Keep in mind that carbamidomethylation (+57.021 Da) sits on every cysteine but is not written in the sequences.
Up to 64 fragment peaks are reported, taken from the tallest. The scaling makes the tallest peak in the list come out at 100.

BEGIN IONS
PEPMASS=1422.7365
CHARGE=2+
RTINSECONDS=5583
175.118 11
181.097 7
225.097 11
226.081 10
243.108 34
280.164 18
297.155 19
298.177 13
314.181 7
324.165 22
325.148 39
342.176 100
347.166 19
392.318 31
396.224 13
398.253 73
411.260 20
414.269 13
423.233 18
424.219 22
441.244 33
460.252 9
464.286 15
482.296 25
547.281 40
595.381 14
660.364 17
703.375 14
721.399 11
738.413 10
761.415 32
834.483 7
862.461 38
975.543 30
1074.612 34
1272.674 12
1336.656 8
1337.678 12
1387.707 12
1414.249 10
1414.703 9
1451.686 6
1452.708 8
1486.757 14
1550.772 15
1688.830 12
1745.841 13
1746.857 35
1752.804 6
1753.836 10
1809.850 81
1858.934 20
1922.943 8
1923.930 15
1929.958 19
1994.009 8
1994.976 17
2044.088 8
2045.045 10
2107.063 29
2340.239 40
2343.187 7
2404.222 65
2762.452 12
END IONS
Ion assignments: 342.176 b3, 1809.850 y17, 2404.222 y23, 547.281 y5, 325.148 b3-NH3, 862.461 y8, 1074.612 y10, 243.108 b2, 441.244 b4, 761.415 y7, 975.543 y9, 2107.063 y20, 482.296 int. PTVLA, 324.165 b3-H2O, 424.219 b4-NH3, 1858.934 y18-CH4SO, 411.260 int. PTVL, 347.166 y3, 280.164 int. VPT-H2O, 423.233 b4-H2O, 660.364 y6, 1550.772 y14, 1923.930 y18 M+1, 595.381 int. PTVLAL, 298.177 int. VPT, 1745.841 y17-CH4SO, 1387.707 y13-CH4SO, 1272.674 y12-CH4SO, 1688.830 y16-CH4SO, 175.118 y1, 225.097 b2-H2O, 1753.836 b17-NH3, 738.413 b7, 226.081 b2-NH3, 460.252 y4, 1922.943 y18, 314.181 a3
Interpretation: QNVVPTVLALGSDVDM(+15.99)DVLTTLSLGDR (99%)
PTMs: oxidation on M16 | Elemental formula: C121H206N32O44S | Calculated mass: 2843.4586 Da | Intensity explained: 68% | Protein: Collagen alpha-2(VI) chain (COL6A2, P12110)

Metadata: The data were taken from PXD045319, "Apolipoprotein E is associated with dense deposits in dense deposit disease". Derived from Homo sapiens. Sample details: material: laser-microdissected glomeruli (FFPE kidney biopsy); clinical group: dense deposit disease. enzyme=trypsin.